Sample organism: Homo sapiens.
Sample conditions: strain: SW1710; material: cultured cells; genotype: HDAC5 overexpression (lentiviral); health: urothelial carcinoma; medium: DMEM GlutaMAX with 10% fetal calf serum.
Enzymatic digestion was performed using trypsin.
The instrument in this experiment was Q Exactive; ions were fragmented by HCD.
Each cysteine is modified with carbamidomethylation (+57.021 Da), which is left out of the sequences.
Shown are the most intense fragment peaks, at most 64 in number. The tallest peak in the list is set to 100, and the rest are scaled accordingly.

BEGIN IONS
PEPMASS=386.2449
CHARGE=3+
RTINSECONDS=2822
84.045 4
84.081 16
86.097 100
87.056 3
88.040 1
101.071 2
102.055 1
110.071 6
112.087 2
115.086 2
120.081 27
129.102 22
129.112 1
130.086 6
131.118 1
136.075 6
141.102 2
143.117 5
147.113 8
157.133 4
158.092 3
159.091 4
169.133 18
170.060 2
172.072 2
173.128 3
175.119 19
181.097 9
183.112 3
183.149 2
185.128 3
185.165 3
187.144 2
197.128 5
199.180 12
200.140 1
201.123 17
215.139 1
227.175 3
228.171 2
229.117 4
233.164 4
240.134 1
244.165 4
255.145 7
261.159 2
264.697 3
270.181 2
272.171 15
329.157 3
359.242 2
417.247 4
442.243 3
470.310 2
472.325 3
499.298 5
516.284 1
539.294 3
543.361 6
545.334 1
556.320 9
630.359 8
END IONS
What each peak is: {"175.119": "y1", "272.171": "y2", "499.298": "y4", "556.320": "y5", "228.171": "b2", "158.092": "y1-NH3", "255.145": "y2-NH3", "539.294": "y5-NH3", "470.310": "b4-H2O", "172.072": "internal-GN", "233.164": "internal-LF-CO", "261.159": "internal-LF", "84.081": "K-NH3 immonium", "86.097": "L/I immonium", "87.056": "N immonium", "112.087": "R-NH3 immonium", "120.081": "F immonium", "129.112": "R immonium"}
Leading candidate: VKLFIGNLPR
Posterior probability: 99%
PTMs: none; Theoretical neutral mass: 1155.7128 Da; Error: +0.0 ppm; Bond coverage: 5 of 9; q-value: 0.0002